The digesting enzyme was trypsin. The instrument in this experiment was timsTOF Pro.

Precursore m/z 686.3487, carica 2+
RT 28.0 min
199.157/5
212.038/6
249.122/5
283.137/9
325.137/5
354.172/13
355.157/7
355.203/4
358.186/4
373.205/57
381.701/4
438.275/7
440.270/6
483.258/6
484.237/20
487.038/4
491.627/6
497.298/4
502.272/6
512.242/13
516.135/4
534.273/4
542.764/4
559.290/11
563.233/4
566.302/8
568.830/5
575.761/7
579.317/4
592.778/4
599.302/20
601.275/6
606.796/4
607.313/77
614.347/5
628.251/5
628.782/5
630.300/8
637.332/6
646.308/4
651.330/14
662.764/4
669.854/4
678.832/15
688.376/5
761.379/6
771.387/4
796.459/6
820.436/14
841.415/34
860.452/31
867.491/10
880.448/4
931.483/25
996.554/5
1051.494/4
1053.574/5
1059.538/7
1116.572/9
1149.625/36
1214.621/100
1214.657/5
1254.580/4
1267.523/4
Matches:
* ASPGQAVM(+15.99)LQPEK [almost certain, 99%]
PTMs: oxidation on M8; Monoisotopic mass: 1370.6864 Da; Mass error: -2.6 ppm; Share of listed intensity explained: 40%; Residues whose order the peaks leave open: A1-S2, L9-Q10, P11-K13
Peak identities:
| m/z | ion |
|---|---|
| 283.137 | int PGQ |
| 354.172 | int PGQA |
| 355.157 | int QPE |
| 373.205 | y3 |
| 483.258 | y4-18 |
| 484.237 | y4-17 |
| 512.242 | b6 |
| 607.313 | y11(2+) |
| 614.347 | y5 |
| 761.379 | y6 |
| 860.452 | y7 |
| 867.491 | y8-64 |
| 931.483 | y8 |
| 1059.538 | y9 |
| 1116.572 | y10 |